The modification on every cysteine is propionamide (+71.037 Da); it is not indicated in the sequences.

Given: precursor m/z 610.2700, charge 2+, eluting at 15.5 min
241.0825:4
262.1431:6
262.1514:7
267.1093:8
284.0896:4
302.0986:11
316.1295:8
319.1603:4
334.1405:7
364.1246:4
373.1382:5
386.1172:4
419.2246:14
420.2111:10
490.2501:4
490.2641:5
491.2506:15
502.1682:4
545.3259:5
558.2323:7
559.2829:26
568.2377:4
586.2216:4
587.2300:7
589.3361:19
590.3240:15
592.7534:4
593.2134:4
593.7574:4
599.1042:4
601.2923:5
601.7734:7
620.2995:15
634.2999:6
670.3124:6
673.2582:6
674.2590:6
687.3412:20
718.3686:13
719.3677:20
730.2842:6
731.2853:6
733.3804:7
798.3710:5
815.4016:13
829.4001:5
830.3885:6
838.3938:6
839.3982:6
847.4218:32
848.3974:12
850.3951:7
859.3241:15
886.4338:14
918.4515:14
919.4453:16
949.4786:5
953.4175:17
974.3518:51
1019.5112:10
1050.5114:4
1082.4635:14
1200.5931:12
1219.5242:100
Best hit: DGEAEEVATNGK (confidence 0.90)
PTMs: none
Error: -9.0 ppm
Share of listed intensity explained: 20%
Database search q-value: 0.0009
Source protein: Protein-arginine deiminase type-2 (PADI2, Q9Y2J8)
Residues: 55-66
Observed mass: 1218.525 Da
Order taken from the database: D1-E3, T9-K12
Matched peaks:
| m/z | ion |
|---|---|
| 847.4218 | y8 |
| 589.3361 | y6 |
| 419.2246 | y4 |
| 918.4515 | y9 |
| 718.3686 | y7 |
| 302.0986 | b3 |
| 601.7734 | p-NH3^2+ |
| 830.3885 | y8-NH3 |
| 730.2842 | b7 |
| 490.2641 | y5 |
| 829.4001 | y8-H2O |
| 373.1382 | b4 |
| 284.0896 | b3-H2O |
| 502.1682 | b5 |

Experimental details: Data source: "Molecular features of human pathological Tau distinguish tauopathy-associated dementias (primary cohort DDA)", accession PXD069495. organism=Homo sapiens. Conditions of this sample: material: cerebral cortex; clinical group: Alzheimer disease; extract: sarkosyl-insoluble fraction. Proteins were proteolysed with trypsin. Which instrument? timsTOF Pro.